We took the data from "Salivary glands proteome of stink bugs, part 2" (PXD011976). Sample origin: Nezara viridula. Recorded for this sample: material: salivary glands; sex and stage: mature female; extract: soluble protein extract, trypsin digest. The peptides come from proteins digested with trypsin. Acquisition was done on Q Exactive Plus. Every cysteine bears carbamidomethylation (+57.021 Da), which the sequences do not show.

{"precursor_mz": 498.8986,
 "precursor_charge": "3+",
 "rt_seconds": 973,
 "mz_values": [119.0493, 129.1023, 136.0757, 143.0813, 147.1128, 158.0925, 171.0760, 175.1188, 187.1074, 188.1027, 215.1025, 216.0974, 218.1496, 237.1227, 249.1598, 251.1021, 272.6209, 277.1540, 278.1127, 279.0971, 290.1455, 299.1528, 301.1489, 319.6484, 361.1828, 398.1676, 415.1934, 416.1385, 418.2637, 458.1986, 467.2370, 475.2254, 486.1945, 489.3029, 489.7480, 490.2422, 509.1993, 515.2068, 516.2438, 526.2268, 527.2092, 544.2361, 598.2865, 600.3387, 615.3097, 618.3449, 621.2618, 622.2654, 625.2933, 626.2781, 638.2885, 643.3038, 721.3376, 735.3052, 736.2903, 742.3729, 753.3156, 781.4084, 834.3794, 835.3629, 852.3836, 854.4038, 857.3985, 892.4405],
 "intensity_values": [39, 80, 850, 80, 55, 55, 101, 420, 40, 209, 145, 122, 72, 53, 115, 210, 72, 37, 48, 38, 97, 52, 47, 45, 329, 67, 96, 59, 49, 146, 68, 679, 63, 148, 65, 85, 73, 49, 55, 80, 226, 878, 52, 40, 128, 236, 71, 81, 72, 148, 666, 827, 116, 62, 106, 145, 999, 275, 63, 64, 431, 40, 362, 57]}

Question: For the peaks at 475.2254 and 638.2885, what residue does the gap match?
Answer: A gap of 163.0631 fits tyrosine (Y), residue mass 163.0633.

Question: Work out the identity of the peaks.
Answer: 753.3156 (y(6)+), 544.2361 (b(5)+), 136.0757 (immonium Y), 643.3038 (b(6)+), 475.2254 (y(4)+), 638.2885 (y(5)+), 852.3836 (y(7)+), 175.1188 (y(1)+), 857.3985 (b(8)+), 361.1828 (y(3)+), 527.2092 (b(5)-NH3+), 251.1021 (int DY-CO), 626.2781 (b(6)-NH3+), 458.1986 (y(4)-NH3+), 215.1025 (int VD), 742.3729 (b(7)+), 615.3097 (a(6)+), 736.2903 (y(6)-NH3+), 290.1455 (y(2)+), 415.1934 (b(4)+), 526.2268 (b(5)-H2O+), 272.6209 (b(5)++), 625.2933 (b(6)-H2O+), 621.2618 (y(5)-NH3+), 398.1676 (b(4)-NH3+), 835.3629 (y(7)-NH3+), 834.3794 (y(7)-H2O+), 735.3052 (y(6)-H2O+), 416.1385 (int GDNE), 158.0925 (y(1)-NH3+), 516.2438 (a(5)+), 278.1127 (int YN), 301.1489 (b(3)+), 319.6484 (y(5)++), 187.1074 (int VD-CO), 279.0971 (int DY)

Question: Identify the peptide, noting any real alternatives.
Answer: KGDNEVVDYNADR [99%]
Likely co-fragmented peptide: NTYEASIAK/2 at m/z 498.75, with 147.1128 (y(1)+), 216.0974 (b(2)+), 218.1496 (y(2)+), 418.2637 (y(4)+), 489.3029 (y(5)+), 618.3449 (y(6)+), 781.4084 (y(7)+)